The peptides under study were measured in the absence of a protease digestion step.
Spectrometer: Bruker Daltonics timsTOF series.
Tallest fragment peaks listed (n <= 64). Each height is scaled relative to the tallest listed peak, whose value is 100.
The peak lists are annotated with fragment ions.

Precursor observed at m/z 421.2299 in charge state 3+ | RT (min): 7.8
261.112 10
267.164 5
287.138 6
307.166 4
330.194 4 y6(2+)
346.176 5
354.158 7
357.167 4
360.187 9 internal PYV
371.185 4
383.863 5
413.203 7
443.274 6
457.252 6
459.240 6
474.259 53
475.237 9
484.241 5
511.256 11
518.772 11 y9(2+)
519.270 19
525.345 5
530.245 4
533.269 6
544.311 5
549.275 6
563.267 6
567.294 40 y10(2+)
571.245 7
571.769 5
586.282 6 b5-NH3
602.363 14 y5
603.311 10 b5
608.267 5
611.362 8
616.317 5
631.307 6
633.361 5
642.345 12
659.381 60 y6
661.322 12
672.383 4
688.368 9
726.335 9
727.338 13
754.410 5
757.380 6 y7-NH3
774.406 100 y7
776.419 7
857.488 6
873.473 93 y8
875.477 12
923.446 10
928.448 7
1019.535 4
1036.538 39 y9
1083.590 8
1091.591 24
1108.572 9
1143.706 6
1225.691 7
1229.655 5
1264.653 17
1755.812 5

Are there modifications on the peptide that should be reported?
No modification to report.

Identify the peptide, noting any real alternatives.
* KPYVDGKGREL [99%]

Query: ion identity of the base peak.
m/z: 774.406 | Ion: y7 | Description: the last 7 residues (DGKGREL), charge 1+

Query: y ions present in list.
y5, y6, y7, y8, y9 and y10.